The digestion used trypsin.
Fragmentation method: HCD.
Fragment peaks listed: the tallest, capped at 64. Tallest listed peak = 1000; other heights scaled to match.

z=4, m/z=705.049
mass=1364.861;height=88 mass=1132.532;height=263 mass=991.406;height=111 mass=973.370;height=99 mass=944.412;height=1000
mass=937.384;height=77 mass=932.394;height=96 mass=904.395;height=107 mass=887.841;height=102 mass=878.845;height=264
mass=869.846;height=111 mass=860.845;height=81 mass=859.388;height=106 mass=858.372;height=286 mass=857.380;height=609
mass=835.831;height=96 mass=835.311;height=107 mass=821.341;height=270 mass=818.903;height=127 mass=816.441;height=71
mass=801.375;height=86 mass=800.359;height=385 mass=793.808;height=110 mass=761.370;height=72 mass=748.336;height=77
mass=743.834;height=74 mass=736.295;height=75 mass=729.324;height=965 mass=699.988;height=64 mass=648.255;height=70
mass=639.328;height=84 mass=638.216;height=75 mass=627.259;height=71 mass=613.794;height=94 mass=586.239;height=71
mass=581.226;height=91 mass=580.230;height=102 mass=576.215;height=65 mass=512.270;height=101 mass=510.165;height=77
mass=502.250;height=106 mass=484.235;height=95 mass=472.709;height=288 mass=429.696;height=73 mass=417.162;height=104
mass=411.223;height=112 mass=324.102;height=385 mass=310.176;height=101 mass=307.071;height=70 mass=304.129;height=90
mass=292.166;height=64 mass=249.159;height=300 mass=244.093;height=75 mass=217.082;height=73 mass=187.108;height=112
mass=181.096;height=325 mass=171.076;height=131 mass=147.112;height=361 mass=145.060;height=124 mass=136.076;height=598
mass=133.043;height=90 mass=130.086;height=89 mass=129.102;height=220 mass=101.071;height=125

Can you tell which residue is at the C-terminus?
Lysine [K].

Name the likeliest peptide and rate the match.
YC[Carbamidomethyl]ADQQPENHEVDTSVSGAGC[Carbamidomethyl]TTYK, 99%

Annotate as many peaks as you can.
Imm-Q = 101.07 | y1-H2O = 129.10 | y1-NH3 = 130.09 | Imm-C(cam) = 133.04 | Imm-Y = 136.08 | internal SG = 145.06 | y1 = 147.11 | internal SV = 187.11 | internal DT = 217.08 | internal DQ = 244.09 | y2-H2O = 292.17 | y2 = 310.18 | b2 = 324.10 | y3 = 411.22 | y9²⁺ = 472.71 | b4 = 510.17 | y4 = 512.27 | b5 = 638.22 | y6 = 729.32 | b12²⁺ = 736.30 | b13²⁺ = 793.81 | y7 = 800.36 | b14-NH3²⁺ = 835.83 | y8 = 857.38 | b15-H2O²⁺ = 878.85 | b15²⁺ = 887.84 | y17-H2O²⁺ = 904.40 | b16²⁺ = 937.38 | y9 = 944.41